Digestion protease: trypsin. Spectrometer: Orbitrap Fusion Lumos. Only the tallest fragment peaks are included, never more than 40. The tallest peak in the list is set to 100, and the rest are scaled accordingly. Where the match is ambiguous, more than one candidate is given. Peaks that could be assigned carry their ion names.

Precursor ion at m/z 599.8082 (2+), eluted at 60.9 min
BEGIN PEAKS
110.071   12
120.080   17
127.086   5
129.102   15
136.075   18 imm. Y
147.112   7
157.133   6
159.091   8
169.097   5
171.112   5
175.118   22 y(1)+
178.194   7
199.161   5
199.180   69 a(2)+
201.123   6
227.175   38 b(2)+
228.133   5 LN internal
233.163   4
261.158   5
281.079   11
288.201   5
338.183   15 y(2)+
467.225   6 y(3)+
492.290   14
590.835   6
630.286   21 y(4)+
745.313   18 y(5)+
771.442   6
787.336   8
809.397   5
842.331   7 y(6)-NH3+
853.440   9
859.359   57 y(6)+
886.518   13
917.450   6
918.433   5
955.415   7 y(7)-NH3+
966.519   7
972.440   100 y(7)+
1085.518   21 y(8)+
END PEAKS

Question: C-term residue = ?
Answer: R (arginine).

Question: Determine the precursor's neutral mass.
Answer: 1197.602 Da, which is the difference m/z − 1.00728 multiplied by 2.

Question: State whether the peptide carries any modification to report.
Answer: No reportable modification.

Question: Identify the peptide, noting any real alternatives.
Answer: ILLNDYEYR
Conf.: 99%

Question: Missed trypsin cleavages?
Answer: Zero.

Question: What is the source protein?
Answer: Afadin- and alpha-actinin-binding protein (SSX2IP, Q9Y2D8), residues 258 to 266.